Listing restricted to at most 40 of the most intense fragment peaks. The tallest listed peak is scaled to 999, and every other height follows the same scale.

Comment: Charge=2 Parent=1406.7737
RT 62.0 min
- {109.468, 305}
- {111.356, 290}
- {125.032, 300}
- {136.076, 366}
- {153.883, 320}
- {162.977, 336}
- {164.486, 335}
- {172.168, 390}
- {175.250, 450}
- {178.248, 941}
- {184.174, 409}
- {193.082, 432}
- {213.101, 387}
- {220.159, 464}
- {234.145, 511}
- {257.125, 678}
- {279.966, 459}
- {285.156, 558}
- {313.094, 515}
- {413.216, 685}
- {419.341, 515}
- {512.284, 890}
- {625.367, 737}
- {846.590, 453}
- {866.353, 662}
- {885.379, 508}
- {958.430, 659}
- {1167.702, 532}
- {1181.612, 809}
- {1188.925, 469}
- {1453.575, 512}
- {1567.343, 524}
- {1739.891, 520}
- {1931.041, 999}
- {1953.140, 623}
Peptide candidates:
1) GVQQVLEKPMAPLWVEDIFLTAISK - good
Modified residues: none; Error: +3.0 ppm; Matched intensity: 24%; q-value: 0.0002; Precursor neutral mass: 2811.533 Da
Fragment matches:
234.145  y2 +SK
1931.041  y17
285.156  b3 +GVQ
413.216  b4 +Q
512.284  b5 +V
625.367  b6 +L

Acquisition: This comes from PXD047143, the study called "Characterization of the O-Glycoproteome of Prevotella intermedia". The biological material was derived from Prevotella intermedia ATCC 25611 = DSM 20706. Prevotella intermedia was fractionated into membrane, soluble, detergent-extracted inner membrane and outer membrane vesicle samples to characterise its O-glycoproteome. Some membrane and vesicle samples were partially deglycosylated with trifluoromethanesulfonic acid. Proteins were separated by SDS-PAGE into 12 gel segments, digested and analysed by LC-MS/MS. Conditions of this sample: strain: ATCC 25611. Proteins were digested with trypsin. The mass spectrometer used for acquisition was Orbitrap Fusion Lumos.